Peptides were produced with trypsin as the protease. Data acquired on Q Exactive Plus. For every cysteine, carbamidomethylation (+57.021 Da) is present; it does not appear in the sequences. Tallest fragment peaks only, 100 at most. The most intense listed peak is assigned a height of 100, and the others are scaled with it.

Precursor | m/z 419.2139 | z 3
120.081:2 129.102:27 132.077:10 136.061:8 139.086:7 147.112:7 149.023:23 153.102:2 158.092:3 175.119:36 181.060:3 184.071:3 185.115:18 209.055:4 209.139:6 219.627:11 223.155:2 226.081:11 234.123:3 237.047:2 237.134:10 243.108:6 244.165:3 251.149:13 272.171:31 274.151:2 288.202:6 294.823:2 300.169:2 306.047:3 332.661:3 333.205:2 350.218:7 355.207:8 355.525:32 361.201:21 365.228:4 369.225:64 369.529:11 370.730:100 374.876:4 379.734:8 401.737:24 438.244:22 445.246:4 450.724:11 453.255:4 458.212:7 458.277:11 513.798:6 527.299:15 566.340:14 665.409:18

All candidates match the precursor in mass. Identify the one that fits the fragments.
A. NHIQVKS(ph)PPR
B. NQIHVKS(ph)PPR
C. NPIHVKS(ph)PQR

NQIHVKS(ph)PPR, choice B. Matched ions (b and y): 5 for A, 7 for B and 1 for C.

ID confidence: 0.99
Annotated peaks: 158.092 y1-NH3, 175.119 y1, 185.115 y3++, 209.139 internal HV-CO, 219.627 y4-H3PO4++, 223.155 internal IH-CO, 226.081 b2-NH3, 237.134 internal HV, 243.108 b2, 251.149 internal IH, 272.171 y2, 332.661 y5++, 333.205 y6-H3PO4++, 350.218 internal IHV, 365.228 internal HVK, 369.225 y3, 401.737 y7-H3PO4++, 438.244 y4-H3PO4, 450.724 y7++, 458.277 y8-H3PO4++, 566.340 y5-H3PO4, 665.409 y6-H3PO4